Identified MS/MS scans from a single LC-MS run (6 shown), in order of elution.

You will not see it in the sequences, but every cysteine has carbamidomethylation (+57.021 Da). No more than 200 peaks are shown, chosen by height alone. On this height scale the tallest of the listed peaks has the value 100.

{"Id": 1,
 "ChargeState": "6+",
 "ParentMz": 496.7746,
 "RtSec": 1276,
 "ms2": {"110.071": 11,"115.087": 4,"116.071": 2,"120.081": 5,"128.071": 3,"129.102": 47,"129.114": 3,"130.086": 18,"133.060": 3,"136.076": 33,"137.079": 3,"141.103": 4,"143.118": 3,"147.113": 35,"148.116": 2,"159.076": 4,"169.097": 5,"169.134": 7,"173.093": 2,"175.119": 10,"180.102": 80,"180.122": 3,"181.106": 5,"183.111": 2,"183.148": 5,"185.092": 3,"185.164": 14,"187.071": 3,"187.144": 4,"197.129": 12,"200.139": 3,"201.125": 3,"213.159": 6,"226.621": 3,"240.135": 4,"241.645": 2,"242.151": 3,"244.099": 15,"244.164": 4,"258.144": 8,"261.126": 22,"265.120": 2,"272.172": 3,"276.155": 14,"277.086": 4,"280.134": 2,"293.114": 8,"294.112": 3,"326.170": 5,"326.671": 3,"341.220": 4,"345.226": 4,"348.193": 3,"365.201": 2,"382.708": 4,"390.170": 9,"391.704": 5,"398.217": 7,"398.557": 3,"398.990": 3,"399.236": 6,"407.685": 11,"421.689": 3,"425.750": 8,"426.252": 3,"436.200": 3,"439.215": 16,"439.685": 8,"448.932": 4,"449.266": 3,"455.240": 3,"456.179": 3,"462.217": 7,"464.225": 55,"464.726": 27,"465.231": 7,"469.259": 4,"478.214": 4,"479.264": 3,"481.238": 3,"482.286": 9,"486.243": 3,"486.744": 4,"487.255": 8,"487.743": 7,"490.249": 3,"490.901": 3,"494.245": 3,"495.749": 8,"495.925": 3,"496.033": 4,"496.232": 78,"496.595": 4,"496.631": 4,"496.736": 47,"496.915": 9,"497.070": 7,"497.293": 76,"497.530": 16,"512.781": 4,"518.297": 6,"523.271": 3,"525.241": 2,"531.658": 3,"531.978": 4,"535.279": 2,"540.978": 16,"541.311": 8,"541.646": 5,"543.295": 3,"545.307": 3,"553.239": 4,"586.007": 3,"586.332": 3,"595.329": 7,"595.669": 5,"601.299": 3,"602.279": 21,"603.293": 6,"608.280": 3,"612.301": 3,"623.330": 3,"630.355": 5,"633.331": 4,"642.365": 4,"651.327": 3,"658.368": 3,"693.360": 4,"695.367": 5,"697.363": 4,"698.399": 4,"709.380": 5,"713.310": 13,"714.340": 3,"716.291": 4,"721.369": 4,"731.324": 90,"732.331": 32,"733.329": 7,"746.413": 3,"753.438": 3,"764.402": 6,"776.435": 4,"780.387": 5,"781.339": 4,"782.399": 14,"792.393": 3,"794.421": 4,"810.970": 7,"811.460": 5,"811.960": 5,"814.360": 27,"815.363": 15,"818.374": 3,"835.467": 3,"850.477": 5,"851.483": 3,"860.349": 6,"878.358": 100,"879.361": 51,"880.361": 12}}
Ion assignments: y1 175.119, y3 345.226, y4 482.286, y4 2+ 241.645, y7 753.438, y8 850.477, y8 2+ 425.750, y9 2+ 469.259, y10 2+ 512.781, y12 3+ 398.217, b3 365.201, b4 2+ 226.621, b5 523.271, b6 651.327, b6 2+ 326.170, b7 764.402, b7 2+ 382.708, b15 2+ 810.970, b15 3+ 540.978, b16 3+ 595.329, b20 3+ 709.380, b6-H2O 633.331, b7-H2O 746.413, a1 129.114, a6 623.330, imm H 110.071, imm Y 136.076, imm Y iso1 137.079, b6 2+ iso1 326.671, y8 2+ iso1 426.252, b15 3+ iso1 541.311, b15 3+ iso2 541.646, b16 3+ iso1 595.669, y8 iso1 851.483
Potential peptides:
#1 RAHSAQIAKPIRPGHYPASSPTAVHAVR: highly likely, 90%

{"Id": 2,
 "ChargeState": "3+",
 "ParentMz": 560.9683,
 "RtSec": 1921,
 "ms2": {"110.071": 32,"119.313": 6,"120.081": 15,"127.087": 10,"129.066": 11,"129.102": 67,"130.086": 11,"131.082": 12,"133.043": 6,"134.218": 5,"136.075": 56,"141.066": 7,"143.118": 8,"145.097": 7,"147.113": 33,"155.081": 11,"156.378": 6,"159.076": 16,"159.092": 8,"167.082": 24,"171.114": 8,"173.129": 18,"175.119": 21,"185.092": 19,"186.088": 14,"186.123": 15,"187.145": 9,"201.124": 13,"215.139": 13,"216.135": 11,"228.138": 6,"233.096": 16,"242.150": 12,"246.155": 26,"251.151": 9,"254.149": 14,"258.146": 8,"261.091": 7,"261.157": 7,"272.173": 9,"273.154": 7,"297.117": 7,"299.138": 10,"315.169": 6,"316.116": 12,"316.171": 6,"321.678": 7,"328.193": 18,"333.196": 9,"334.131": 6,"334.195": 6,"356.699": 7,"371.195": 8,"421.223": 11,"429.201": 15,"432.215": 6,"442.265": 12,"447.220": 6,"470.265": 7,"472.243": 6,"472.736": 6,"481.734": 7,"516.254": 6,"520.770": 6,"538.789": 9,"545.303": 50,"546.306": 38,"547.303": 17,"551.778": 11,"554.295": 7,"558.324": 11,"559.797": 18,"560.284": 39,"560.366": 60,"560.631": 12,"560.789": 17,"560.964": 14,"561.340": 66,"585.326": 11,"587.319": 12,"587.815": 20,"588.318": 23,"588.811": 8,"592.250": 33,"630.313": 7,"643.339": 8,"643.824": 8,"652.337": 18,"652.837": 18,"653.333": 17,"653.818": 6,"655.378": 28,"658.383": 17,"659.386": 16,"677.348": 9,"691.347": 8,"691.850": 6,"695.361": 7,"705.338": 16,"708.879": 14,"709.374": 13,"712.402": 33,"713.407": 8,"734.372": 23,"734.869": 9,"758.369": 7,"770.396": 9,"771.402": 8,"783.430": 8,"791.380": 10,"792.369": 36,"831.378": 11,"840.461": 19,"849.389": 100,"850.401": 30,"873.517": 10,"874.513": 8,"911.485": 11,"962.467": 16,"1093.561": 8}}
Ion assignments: y1 147.113, y5 2+ 251.151, y6 558.324, y7 655.378, y7 2+ 328.193, y8 712.402, y8 2+ 356.699, y9 783.430, y10 840.461, y11 911.485, b2 242.150, b3 371.195, b4 472.243, b5 585.326, b7 770.396, y1-H2O 129.102, y1-NH3 130.086, y2-NH3 201.124, y8-NH3 695.361, y8 iso1 713.407, b7 iso1 771.402
Potential peptides:
#1 LQETLGQAGAGPGPSVAK: almost certain, 99%

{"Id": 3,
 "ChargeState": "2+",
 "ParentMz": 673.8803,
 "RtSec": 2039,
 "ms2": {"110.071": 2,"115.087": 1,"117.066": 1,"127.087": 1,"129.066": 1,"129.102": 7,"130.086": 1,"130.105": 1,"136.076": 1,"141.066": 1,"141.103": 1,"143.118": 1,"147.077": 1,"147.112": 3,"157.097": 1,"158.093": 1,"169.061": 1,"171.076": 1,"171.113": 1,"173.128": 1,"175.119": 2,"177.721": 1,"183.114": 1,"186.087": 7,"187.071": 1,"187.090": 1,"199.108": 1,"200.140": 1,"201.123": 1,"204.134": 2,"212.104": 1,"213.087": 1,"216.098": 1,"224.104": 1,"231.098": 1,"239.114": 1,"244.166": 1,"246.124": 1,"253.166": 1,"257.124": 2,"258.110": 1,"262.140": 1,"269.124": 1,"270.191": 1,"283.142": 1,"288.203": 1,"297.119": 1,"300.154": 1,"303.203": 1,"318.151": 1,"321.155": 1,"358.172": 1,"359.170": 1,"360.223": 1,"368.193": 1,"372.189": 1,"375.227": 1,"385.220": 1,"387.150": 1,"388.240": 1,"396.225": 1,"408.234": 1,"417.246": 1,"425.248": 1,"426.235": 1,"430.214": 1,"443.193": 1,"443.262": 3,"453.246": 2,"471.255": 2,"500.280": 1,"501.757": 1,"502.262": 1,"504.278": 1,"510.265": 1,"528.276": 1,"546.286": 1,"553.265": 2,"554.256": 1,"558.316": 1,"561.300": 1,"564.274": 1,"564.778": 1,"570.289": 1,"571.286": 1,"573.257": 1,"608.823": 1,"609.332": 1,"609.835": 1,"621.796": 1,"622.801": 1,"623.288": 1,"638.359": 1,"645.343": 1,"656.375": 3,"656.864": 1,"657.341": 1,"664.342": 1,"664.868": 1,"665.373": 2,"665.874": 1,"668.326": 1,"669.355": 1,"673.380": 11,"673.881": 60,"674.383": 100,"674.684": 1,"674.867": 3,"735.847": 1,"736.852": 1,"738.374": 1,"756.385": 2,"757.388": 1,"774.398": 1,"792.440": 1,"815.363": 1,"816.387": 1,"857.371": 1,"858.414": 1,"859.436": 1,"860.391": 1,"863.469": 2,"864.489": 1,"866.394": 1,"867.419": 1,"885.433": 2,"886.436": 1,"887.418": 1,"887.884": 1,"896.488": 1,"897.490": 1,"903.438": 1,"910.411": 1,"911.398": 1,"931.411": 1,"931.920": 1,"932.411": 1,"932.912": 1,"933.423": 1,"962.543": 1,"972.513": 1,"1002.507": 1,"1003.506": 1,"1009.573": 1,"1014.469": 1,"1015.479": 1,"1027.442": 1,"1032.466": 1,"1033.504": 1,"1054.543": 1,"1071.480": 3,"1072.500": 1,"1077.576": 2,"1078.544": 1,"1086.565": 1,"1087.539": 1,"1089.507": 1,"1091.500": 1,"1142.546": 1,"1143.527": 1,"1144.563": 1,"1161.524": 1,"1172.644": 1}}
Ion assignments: y1 175.119, y7 792.440, y8 863.469, y9 962.543, y10 1077.576, b2 270.191, b3 385.220, b9 896.488, b10 1009.573, b11 1172.644, y1-NH3 158.093, y2-NH3 321.155, y11-NH3 2+ 608.823, b2-NH3 253.166, b3-NH3 368.193, p-H2O 2+ 664.868, p-NH3 2+ 665.373, p 2+ 673.881, imm Y 136.076, p-NH3 2+ iso1 665.874, b9 iso1 897.490
Potential peptides:
#1 LRDVAAVNGLYR: almost certain, 99%

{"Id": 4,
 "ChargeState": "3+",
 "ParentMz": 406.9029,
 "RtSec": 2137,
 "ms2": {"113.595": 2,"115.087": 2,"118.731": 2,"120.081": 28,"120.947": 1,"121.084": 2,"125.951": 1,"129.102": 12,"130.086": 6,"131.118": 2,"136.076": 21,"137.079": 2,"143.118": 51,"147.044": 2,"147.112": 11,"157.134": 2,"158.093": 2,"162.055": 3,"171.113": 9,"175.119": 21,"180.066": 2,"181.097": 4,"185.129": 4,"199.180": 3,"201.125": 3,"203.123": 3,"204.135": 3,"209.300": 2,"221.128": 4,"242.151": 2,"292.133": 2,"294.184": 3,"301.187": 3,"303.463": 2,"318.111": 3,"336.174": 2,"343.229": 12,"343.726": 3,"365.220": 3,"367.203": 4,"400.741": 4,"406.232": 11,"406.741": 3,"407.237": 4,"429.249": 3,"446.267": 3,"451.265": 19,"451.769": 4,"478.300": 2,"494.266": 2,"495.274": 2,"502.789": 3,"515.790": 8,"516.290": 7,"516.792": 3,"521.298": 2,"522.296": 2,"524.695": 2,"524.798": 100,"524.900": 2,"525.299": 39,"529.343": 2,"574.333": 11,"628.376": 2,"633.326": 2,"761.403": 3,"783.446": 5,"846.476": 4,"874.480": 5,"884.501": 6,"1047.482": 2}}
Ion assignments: y1 175.119, y4 529.343, y5 2+ 343.229, y6 2+ 400.741, y7 2+ 451.265, y8 2+ 524.798, y9 2+ 574.333, b2 171.113, y1-NH3 158.093, y6-NH3 783.446, y7-NH3 884.501, y8-H2O 2+ 515.790, a2 143.118, internal-QL 242.151, imm F 120.081, imm F iso1 121.084, y7 2+ iso1 451.769, y8-H2O 2+ iso1 516.290, y8-H2O 2+ iso2 516.792, y8 2+ iso1 525.299
Potential peptides:
#1 AVFTDRQLLR: almost certain, 99%

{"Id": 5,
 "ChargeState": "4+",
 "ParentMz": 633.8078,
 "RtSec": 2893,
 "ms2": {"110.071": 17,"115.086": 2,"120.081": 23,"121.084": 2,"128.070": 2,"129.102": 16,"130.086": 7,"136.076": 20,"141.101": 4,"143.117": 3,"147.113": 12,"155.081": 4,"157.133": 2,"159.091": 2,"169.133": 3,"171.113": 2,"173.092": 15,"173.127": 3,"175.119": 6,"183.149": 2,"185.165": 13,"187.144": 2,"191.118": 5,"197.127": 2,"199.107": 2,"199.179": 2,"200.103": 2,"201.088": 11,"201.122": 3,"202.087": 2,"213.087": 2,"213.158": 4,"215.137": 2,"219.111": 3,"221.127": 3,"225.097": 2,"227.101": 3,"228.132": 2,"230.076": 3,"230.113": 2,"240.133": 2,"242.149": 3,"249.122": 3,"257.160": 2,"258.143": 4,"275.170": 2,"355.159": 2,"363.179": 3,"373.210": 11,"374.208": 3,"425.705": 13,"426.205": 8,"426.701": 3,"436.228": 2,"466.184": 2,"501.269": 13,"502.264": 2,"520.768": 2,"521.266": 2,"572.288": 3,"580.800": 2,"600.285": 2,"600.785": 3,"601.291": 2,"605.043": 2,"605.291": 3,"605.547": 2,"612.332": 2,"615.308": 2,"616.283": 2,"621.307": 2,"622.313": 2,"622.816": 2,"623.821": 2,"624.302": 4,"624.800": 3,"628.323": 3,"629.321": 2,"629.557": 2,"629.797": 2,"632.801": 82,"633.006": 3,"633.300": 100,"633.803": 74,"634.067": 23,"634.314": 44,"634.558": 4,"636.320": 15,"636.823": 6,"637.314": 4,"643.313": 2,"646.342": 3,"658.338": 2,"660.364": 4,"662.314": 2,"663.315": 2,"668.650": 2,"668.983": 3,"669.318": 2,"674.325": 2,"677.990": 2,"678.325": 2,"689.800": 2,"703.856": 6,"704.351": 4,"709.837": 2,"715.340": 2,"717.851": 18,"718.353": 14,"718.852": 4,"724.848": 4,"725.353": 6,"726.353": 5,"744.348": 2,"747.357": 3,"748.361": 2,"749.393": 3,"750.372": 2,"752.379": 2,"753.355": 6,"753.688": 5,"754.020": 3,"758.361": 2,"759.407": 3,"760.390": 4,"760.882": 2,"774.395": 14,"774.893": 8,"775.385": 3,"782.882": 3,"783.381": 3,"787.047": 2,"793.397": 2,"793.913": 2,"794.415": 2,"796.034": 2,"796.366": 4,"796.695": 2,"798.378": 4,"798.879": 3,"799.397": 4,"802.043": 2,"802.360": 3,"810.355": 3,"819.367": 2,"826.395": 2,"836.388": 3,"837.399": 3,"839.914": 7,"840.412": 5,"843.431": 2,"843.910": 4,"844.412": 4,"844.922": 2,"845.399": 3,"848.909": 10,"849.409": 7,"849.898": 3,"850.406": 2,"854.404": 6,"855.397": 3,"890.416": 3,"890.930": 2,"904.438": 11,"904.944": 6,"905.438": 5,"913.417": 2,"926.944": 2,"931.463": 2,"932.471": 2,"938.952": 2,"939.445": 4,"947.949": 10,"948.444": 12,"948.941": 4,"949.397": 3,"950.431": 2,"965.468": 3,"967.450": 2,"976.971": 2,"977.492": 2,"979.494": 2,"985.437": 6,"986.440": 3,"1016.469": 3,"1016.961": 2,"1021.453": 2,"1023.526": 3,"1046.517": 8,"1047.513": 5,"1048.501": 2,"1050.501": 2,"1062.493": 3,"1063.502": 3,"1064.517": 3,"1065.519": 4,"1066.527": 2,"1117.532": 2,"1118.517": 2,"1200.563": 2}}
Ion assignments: y1 147.113, y2 275.170, y4 501.269, y6 725.353, y6 2+ 363.179, y7 854.404, y8 985.437, y16 3+ 668.650, b10 2+ 572.288, b11 2+ 636.320, b12 2+ 717.851, b13 2+ 774.395, b14 2+ 839.914, b15 2+ 904.438, b16 2+ 947.949, b17 2+ 1016.469, b17 3+ 677.990, b19 3+ 753.355, b20 3+ 796.034, y1-H2O 129.102, y1-NH3 130.086, y2-H2O 257.160, y2-NH3 258.143, y5-NH3 621.307, y7-H2O 836.388, y20-NH3 2+ 1200.563, b16-H2O 2+ 938.952, b16-NH3 2+ 939.445, p-NH3 4+ 629.557, internal-PEQ 355.159, imm H 110.071, imm Y 136.076, b11 2+ iso1 636.823, y16 3+ iso1 668.983, y16 3+ iso2 669.318, b17 3+ iso1 678.325, b12 2+ iso1 718.353, b12 2+ iso2 718.852, y6 iso1 726.353, b19 3+ iso1 753.688, b19 3+ iso2 754.020, b13 2+ iso1 774.893, b20 3+ iso1 796.366, b20 3+ iso2 796.695, b14 2+ iso1 840.412, b15 2+ iso1 904.944, b15 2+ iso2 905.438, b16 2+ iso1 948.444, b16 2+ iso2 948.941, y8 iso1 986.440
Potential peptides:
#1 DRVSALERESQYLMESHPEQK: almost certain, 99%

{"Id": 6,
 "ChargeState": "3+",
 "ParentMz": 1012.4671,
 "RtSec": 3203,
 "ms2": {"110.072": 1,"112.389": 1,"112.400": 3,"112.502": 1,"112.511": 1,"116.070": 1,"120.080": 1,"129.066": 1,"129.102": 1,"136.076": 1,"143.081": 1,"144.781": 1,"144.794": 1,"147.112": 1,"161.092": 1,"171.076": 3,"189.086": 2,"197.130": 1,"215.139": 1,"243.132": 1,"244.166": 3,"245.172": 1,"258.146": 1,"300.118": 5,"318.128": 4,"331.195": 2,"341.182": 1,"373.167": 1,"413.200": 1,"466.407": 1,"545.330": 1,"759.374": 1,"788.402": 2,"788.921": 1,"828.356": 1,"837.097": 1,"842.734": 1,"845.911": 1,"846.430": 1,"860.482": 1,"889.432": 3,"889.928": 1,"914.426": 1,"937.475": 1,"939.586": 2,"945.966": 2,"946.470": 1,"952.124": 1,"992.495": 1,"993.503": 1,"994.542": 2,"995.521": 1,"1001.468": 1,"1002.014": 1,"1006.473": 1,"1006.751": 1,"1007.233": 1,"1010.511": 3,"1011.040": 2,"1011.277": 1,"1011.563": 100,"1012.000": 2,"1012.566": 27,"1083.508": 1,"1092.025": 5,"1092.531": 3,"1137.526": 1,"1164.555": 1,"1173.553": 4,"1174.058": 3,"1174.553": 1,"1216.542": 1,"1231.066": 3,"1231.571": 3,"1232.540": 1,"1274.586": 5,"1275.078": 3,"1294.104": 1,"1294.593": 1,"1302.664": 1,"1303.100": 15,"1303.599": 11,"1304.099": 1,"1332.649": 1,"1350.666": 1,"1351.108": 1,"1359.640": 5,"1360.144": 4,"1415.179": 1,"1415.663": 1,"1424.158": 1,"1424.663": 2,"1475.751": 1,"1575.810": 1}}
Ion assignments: y1 147.112, y2 244.166, y3 331.195, y5 545.330, y8 860.482, y13 1332.649, y15 1575.810, y15 2+ 788.402, y16 2+ 845.911, y17 2+ 889.432, y18 2+ 945.966, y20 2+ 1092.025, y21 2+ 1173.553, y22 2+ 1231.066, y23 2+ 1274.586, y24 2+ 1303.100, y25 2+ 1359.640, y26 2+ 1424.158, b2 189.086, b3 318.128, y1-H2O 129.102, y20-NH3 2+ 1083.508, y21-H2O 2+ 1164.555, y24-H2O 2+ 1294.104, y25-NH3 2+ 1351.108, y26-NH3 2+ 1415.663, b2-H2O 171.076, b3-H2O 300.118, b4-H2O 413.200, a2 161.092, p-H2O 3+ 1006.473, internal-TI-H2O 197.130, internal-TI 215.139, internal-EL 243.132, internal-LGS 258.146, imm Y 136.076, y2 iso1 245.172, y17 2+ iso1 889.928, y18 2+ iso1 946.470, y20 2+ iso1 1092.531, y21 2+ iso1 1174.058, y21 2+ iso2 1174.553, y22 2+ iso1 1231.571, y23 2+ iso1 1275.078, y24 2+ iso1 1303.599, y24 2+ iso2 1304.099, y25 2+ iso1 1360.144, y26 2+ iso1 1424.663
Potential peptides:
#1 STELGSDYYELSDSRGSAQESLDTISPK: almost certain, 99%

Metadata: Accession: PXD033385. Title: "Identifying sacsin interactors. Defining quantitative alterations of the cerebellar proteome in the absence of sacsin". Species in the dataset: Homo sapiens and Mus musculus. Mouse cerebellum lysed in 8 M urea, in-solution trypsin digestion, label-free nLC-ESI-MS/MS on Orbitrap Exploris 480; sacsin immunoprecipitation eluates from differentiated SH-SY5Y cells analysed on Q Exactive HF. The sample: strain: C57BL/6; material: cerebellum; genotype: wild type; extract: whole tissue lysate (8 M urea); method: Orbitrap Exploris 480. The protein sample was treated with trypsin for digestion. The data were collected using HCD fragmentation.